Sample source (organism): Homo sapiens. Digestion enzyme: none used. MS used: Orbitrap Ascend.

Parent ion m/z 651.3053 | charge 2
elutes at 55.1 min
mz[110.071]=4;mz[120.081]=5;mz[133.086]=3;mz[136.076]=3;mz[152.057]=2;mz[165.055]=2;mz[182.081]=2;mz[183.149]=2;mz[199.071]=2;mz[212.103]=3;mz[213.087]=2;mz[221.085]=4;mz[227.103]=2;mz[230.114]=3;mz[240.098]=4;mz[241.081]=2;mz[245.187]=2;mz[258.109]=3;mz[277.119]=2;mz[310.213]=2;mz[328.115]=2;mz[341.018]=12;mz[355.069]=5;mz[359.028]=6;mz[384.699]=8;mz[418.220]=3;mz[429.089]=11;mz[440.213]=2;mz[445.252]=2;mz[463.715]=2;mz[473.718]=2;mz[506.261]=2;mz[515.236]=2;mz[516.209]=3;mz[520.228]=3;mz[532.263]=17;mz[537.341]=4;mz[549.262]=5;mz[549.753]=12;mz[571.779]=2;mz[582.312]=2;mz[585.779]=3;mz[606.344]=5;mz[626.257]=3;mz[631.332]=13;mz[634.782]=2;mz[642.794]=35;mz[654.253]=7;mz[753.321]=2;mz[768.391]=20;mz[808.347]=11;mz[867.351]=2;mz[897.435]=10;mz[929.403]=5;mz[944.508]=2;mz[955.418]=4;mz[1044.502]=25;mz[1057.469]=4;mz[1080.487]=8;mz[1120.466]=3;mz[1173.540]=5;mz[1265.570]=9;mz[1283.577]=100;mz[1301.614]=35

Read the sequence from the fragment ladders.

At charge 2+, a precursor m/z of 651.3053 gives a neutral mass of 1300.596 Da.

y ions read from the C-terminal end; the starting point is water plus a proton (19.018):
y 418.220: +399.202 = a gap, left open
y 532.263: +114.043 = N
y 631.332: +99.069 = V
y 768.391: +137.059 = H
y 897.435: +129.044 = E
y 1044.502: +147.067 = F
y 1173.540: +129.038 = E
Going from the last y ion to the whole peptide (MH+): 128.06 = Q

Partial sequence: QEFEHVN{399.202}.

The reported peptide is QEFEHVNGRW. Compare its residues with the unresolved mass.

399.202 = GRW (calculated 399.202)
The whole peptide comes to 1300.595 Da, against 1300.596 measured.

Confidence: 99%
Peak identities: 418.220 (y3); 532.263 (y4); 631.332 (y5); 768.391 (y6); 384.699 (y6^2); 897.435 (y7); 1044.502 (y8); 1173.540 (y9); 258.109 (b2); 549.262 (b9^2); 515.236 (y4-NH3); 440.213 (y7-H2O^2); 240.098 (b2-H2O); 241.081 (b2-NH3); 516.209 (b4-H2O); 654.253 (b5-NH3); 753.321 (b6-NH3); 1080.487 (b9-NH3); 230.114 (a2); 642.794 (precursor-NH3^2); 110.071 (Imm-H); 120.081 (Imm-F)